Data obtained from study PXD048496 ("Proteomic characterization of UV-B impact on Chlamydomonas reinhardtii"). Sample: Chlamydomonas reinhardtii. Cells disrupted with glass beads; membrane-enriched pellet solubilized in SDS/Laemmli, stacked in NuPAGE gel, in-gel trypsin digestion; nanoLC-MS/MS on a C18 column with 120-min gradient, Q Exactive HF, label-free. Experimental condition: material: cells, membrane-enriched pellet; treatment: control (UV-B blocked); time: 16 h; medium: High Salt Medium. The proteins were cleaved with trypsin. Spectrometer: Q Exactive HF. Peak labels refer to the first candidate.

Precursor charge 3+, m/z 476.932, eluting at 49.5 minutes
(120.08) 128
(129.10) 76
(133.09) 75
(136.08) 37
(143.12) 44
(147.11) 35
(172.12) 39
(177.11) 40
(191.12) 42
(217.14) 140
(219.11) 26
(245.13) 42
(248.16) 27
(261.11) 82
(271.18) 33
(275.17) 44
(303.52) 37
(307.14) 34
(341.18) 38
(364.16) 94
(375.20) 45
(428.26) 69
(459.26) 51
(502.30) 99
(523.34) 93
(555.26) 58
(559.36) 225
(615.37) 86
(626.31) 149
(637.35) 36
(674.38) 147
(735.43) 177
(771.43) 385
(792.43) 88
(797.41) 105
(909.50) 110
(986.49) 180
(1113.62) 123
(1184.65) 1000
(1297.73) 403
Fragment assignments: 559.36 y5, 674.38 y6 +N(deam), 771.43 y7 +P, 1113.62 y9 +WR, 1184.65 y10 +A, 1297.73 y11 +L, 245.13 b2 +ML, 271.18 y5-H2O++, 217.14 a2
Match: MLAWRPN(deam)GILTR (confidence 95%)
Mods: deamidation on N7; Elemental formula: C64H105N19O16S; Intensity explained: 53%; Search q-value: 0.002